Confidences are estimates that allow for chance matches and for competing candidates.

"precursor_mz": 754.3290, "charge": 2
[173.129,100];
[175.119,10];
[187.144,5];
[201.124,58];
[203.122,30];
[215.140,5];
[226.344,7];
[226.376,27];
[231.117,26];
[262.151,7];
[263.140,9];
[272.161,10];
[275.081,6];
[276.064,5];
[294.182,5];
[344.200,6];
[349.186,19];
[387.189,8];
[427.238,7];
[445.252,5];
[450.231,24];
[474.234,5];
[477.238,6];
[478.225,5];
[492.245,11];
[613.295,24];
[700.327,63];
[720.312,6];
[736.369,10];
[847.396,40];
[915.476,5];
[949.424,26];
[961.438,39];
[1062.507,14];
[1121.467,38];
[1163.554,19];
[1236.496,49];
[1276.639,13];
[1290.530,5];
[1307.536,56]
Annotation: 173.129: a2; 175.119: y1; 201.124: b2; 262.151: y2; 272.161: b3; 275.081: internal C(+57.02)N; 276.064: internal DC(+57.02); 349.186: y3; 387.189: b4; 450.231: y4; 613.295: y5; 700.327: y6; 847.396: y7; 961.438: y8; 1121.467: y9; 1236.496: y10; 1307.536: y11
Top candidate: SLADC(+57.02)NFSYTSSR
How sure: 0.99
Mods: carbamidomethylation on C5 | Formula: C62H94N18O24S | Calculated mass: 1506.6409 Da | Error: +1.7 ppm | Organism: Homo sapiens | Order taken from the database: S1-L2

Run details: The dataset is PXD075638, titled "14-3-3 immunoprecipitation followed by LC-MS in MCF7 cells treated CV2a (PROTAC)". The sample was obtained from Homo sapiens. Sample details: strain: MCF7; material: cells; extract: pan-14-3-3 immunoprecipitation. Proteins were proteolysed with trypsin. Instrument = Orbitrap Exploris 480; fragmentation = HCD.